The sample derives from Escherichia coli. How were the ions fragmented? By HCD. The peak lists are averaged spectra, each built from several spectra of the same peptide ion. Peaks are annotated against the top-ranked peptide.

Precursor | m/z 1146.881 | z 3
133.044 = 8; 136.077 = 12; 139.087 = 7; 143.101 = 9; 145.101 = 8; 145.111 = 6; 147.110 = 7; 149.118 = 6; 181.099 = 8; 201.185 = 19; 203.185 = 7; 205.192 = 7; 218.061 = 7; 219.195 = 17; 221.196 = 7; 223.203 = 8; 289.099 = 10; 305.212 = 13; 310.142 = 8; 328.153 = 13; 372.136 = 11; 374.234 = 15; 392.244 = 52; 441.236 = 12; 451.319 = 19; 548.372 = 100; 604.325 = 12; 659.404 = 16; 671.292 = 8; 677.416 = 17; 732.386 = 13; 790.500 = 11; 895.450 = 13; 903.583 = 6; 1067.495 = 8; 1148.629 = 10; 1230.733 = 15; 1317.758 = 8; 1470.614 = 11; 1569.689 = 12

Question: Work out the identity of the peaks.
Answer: 451.319 is y1 | 548.372 is y2 | 677.416 is y3 | 790.500 is y4 | 903.583 is y5 | 1230.733 is y8 | 1317.758 is y9 | 392.244 is b1 | 604.325 is b3 | 732.386 is b4 | 895.450 is b5 | 1067.495 is b7 | 1470.614 is b10 | 1569.689 is b11 | 659.404 is y3-H2O | 218.061 is C(+57.02)G internal | 289.099 is C(+57.02)GA internal | 310.142 is PTE-H2O internal | 328.153 is PTE internal | 441.236 is PTEL internal | 133.044 is imm(C(cam)) | 136.077 is imm(Y) | 305.212 is tag ion

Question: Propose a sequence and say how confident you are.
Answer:
1. (+304.21)-SPDQYGDNC(+57.02)EVC(+57.02)GATYSPTELIEPK(+304.21): 99%

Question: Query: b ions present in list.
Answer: b1, b3, b4, b5, b7, b10 and b11.

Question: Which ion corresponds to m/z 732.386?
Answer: Peak m/z 732.386 -> b4: the first 4 residues (SPDQ), charge 1+.

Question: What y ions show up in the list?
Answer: y1, y2, y3, y4, y5, y8 and y9.